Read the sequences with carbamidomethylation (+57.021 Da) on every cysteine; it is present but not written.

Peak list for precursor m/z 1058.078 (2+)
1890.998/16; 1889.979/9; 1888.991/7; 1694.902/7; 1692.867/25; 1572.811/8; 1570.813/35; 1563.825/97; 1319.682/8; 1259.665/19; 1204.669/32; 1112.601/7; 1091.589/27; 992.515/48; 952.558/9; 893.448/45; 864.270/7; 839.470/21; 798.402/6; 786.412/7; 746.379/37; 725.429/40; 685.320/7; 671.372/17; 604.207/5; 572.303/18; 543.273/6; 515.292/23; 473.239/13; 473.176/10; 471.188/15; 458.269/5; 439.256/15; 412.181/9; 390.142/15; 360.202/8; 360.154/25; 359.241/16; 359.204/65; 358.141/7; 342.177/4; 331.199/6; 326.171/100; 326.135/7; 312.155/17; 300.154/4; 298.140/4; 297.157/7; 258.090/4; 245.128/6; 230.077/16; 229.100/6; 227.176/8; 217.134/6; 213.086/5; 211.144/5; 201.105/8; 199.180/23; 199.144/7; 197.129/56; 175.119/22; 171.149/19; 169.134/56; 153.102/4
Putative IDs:
#1 IIPVEPFDLVVFGGTGDLAR	confident, 99%
Modifications: none
Explained intensity: 48%
From protein: Glucose-6-phosphate 1-dehydrogenase (zwf-1, Q5LRS7)
Residues the ladder does not order: P3-V4, P6-D8, G13-D17, L18-A19
Marked peaks:
1890.998/16 = y18 M+2; 1889.979/9 = y18 M+1; 1888.991/7 = y18; 1694.902/7 = ?; 1692.867/25 = y16; 1572.811/8 = ?; 1570.813/35 = ?; 1563.825/97 = y15; 1319.682/8 = ?; 1259.665/19 = ?; 1204.669/32 = y12; 1112.601/7 = ?; 1091.589/27 = y11; 992.515/48 = y10; 952.558/9 = ?; 893.448/45 = y9; 864.270/7 = ?; 839.470/21 = ?; 798.402/6 = ?; 786.412/7 = ?; 746.379/37 = y8; 725.429/40 = ?; 685.320/7 = internal-PVEPFD; 671.372/17 = ?; 604.207/5 = ?; 572.303/18 = ?; 543.273/6 = ?; 515.292/23 = ?; 473.239/13 = internal-VEPF; 473.176/10 = ?; 471.188/15 = ?; 458.269/5 = ?; 439.256/15 = internal-IPVE; 412.181/9 = ?; 390.142/15 = ?; 360.202/8 = ?; 360.154/25 = internal-PFD; 359.241/16 = y3; 359.204/65 = ?; 358.141/7 = ?; 342.177/4 = ?; 331.199/6 = ?; 326.171/100 = internal-PVE; 326.135/7 = ?; 312.155/17 = ?; 300.154/4 = internal-DLA; 298.140/4 = ?; 297.157/7 = ?; 258.090/4 = ?; 245.128/6 = ?; 230.077/16 = ?; 229.100/6 = ?; 227.176/8 = b2; 217.134/6 = ?; 213.086/5 = ?; 211.144/5 = ?; 201.105/8 = ?; 199.180/23 = a2; 199.144/7 = ?; 197.129/56 = ?; 175.119/22 = y1; 171.149/19 = ?; 169.134/56 = ?; 153.102/4 = ?

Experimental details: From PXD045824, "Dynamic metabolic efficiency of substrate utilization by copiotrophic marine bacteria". The study covers Alteromonas macleodii and Ruegeria pomeroyi DSS-3. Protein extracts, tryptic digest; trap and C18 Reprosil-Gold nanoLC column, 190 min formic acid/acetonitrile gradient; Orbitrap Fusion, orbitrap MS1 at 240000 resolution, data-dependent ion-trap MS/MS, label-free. Sample details: strain: DSS-3; material: cells; medium: acetate. The proteins had been digested by trypsin. MS/MS acquired on Orbitrap Fusion.